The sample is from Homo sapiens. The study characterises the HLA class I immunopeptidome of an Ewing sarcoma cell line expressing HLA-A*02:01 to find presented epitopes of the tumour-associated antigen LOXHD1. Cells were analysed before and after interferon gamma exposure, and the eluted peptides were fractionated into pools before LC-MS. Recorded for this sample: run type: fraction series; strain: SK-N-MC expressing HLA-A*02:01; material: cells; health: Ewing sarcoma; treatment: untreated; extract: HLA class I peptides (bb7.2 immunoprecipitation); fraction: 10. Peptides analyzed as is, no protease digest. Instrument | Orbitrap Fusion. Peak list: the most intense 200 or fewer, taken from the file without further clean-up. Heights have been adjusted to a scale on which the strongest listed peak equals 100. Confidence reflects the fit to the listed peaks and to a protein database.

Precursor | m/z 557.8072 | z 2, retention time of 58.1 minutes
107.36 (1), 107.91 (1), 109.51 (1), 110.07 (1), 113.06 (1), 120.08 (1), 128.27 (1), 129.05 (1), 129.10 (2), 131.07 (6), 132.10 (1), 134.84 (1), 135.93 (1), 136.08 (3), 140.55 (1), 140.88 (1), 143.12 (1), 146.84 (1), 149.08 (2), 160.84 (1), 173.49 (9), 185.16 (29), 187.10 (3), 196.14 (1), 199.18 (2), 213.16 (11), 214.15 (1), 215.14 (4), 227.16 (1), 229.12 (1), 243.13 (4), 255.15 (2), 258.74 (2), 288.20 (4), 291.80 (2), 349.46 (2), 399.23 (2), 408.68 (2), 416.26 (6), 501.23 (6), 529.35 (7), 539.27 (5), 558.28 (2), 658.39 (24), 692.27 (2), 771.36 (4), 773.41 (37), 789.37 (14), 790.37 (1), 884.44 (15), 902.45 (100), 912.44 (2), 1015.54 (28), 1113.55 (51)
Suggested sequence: VLEDELQRI
Certainty: 0.99
Next best: none in contention
Monoisotopic mass: 1113.6030 Da
Precursor error: -2.8 ppm
Matched intensity: 66%
Source protein: DNA polymerase delta subunit 2 (POLD2, P49005)
Order taken from the database: none
Peak annotations:
| m/z | ion |
|---|---|
| 132.10 | y1 |
| 185.16 | a2 |
| 213.16 | b2 |
| 215.14 | LE-CO internal |
| 243.13 | LE internal |
| 288.20 | y2 |
| 399.23 | y3-NH3 |
| 416.26 | y3 |
| 529.35 | y4 |
| 658.39 | y5 |
| 773.41 | y6 |
| 884.44 | y7-H2O |
| 902.45 | y7 |
| 1015.54 | y8 |